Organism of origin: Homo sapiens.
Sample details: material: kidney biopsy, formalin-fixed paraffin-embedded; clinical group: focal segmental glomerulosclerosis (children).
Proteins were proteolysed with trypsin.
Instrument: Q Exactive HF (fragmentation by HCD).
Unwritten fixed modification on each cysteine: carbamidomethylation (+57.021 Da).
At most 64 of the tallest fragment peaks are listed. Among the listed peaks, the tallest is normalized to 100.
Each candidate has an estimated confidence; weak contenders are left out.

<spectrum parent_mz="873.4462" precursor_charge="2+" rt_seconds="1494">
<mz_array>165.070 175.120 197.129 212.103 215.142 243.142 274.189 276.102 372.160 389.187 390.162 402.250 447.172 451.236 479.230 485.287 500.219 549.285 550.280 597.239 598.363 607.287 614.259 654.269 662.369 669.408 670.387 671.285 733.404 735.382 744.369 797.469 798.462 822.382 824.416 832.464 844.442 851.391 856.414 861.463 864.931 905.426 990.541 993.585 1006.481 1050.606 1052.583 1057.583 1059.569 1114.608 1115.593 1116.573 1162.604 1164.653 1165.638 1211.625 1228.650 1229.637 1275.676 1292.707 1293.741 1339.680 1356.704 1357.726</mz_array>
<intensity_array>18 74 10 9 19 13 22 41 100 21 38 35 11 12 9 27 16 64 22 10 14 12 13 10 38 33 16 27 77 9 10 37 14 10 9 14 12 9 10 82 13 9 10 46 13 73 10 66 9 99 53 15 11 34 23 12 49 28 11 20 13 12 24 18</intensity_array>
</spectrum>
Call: EIM(ox)QNGPVQAIM(ox)QVR
Confidence: almost certain, 99%
Close rivals: none
Modifications: oxidation on M3 and oxidation on M12; Chemical formula: C72H124N22O24S2; Explained intensity: 70%; Bond coverage: 11 of 14; Observed mass: 1744.878 Da; Stretches of unproven order: E1-M3, P7-V8
Ions assigned: b(3)-H2O at 372.160, y(10) at 1114.608, y(7) at 861.463, y(6) at 733.404, y(1) at 175.120, y(10)-CH4SO at 1050.606, y(9) at 1057.583, y(4) at 549.285, y(11) at 1228.650, y(9)-CH4SO at 993.585, int. M(ox)Q at 276.102, y(5) at 662.369, y(7)-CH4SO at 797.469, y(3) at 402.250, y(11)-CH4SO at 1164.653, y(6)-CH4SO at 669.408, y(4)-CH4SO at 485.287, b(6)-H2O at 671.285, y(12) at 1356.704, y(2) at 274.189, int. IM(ox)Q at 389.187, y(12)-CH4SO at 1292.707, a(2) at 215.142, b(4)-H2O at 500.219, prec-NH3++ at 864.931, b(5)-H2O at 614.259, y(7)-NH3 at 844.442, y(11)-NH3 at 1211.625, y(12)-NH3 at 1339.680, int. PV at 197.129